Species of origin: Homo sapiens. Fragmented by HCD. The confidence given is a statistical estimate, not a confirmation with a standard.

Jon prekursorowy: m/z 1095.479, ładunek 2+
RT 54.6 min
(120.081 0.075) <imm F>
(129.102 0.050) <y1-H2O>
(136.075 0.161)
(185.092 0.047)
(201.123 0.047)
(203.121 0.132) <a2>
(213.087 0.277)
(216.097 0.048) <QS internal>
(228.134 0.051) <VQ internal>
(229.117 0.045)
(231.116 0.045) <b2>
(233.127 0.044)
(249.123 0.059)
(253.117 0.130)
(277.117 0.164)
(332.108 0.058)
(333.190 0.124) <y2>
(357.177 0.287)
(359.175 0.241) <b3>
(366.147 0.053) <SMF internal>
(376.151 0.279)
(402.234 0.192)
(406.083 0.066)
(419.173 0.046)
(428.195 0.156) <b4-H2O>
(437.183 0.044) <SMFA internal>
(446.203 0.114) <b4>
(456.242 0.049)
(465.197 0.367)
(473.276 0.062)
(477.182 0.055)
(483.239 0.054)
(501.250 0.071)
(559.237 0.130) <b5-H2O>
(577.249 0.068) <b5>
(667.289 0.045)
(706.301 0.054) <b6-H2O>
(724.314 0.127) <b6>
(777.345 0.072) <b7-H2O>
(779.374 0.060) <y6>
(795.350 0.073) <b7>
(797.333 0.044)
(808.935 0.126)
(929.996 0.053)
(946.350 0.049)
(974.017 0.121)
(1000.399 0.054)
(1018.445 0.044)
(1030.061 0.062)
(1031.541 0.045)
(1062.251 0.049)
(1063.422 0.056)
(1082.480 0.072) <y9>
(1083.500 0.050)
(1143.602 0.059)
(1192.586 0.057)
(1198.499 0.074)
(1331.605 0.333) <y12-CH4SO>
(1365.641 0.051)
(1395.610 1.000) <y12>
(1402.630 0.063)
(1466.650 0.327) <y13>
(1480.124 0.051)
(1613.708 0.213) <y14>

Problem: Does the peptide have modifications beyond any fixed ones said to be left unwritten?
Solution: Yes. To report: oxidation on M14.

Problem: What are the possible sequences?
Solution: MVQSMFAPTDTSDM[Oxidation]EAVWK
P(correct): 99%
Lower-ranked matches: none

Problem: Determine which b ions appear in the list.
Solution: b2, b3, b4, b5, b6 and b7.

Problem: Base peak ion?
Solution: The signal at m/z 1395.610 corresponds to y12, namely the last 12 residues (PTDTSDMEAVWK), charge 1+.

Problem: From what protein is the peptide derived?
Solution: Vesicle-associated membrane protein-associated protein B/C (VAPB, O95292), residues 89 to 107.